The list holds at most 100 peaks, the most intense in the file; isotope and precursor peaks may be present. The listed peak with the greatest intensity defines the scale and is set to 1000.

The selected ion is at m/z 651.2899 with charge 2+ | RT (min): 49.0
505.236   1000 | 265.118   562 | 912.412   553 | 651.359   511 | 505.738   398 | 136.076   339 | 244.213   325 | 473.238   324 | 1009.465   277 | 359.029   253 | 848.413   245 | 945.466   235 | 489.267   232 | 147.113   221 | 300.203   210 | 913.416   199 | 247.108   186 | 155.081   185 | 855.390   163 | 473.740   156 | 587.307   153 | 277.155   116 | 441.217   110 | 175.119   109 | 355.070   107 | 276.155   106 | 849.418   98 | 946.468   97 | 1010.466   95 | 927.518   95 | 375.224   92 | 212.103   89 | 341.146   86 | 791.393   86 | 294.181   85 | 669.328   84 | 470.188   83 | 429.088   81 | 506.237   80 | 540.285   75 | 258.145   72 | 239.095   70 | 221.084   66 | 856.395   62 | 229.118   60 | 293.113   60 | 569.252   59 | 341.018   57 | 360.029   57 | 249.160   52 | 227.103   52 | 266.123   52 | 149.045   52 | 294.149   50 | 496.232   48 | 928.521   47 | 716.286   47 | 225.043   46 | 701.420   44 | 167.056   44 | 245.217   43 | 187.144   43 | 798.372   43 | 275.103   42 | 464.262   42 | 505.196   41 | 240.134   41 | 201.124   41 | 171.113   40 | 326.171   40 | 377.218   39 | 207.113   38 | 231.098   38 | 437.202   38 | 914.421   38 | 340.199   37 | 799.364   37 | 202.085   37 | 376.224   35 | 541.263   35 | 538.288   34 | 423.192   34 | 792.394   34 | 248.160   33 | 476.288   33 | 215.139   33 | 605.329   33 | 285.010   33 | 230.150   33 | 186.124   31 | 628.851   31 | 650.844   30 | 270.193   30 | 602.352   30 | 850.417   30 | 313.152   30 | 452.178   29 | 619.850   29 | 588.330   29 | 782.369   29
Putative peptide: EYPGGEEVM[+15.9949]FK, probability 0.99
Chemical formula: C58H84N12O20S
Precursor error: +0.5 ppm
Organism: Entamoeba histolytica
Neutral mass: 1300.565 Da
Residues the ladder does not order: E1-Y2
Annotated peaks: y1 147.113, y2 294.181, y3 441.217, y4 540.285, y5 669.328, y6 798.372, y7 855.390, y8 912.412, y9 1009.465, y9²⁺ 505.236, b2 293.113, y2-NH3 277.155, y3-CH4SO 377.218, y4-CH4SO 476.288, y5-CH4SO 605.329, y7-CH4SO 791.393, y8-CH4SO 848.413, y9-CH4SO 945.466, y9-CH4SO²⁺ 473.238, y9-H2O²⁺ 496.232, b2-H2O 275.103, a2 265.118, internal PG 155.081, internal EV-CO 201.124, internal PGG 212.103, internal EV 229.118, internal PGGE 341.146, internal PGGEE 470.188, internal EEVM[+15.9949] 505.196, Y immonium 136.076, a2+i 266.123, y9-CH4SO²⁺+i 473.740, y9²⁺+i 505.738, y9²⁺+2i 506.237, y7-CH4SO+i 792.394, y8-CH4SO+i 849.418, y8-CH4SO+2i 850.417, y7+i 856.395, y8+i 913.416, y8+2i 914.421, y9-CH4SO+i 946.468, y9+i 1010.466

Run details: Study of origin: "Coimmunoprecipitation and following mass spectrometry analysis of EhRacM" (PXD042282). The origin of the sample is Entamoeba histolytica HM-1:IMSS. Sample conditions: strain: HM-1:IMSS; material: trophozoites; genotype: empty vector (pEhEx-HA mock); treatment: DSP crosslinking; medium: BIS medium; extract: anti-HA co-immunoprecipitation eluate. The peptides come from proteins digested with trypsin. MS/MS acquired on Orbitrap Fusion Lumos.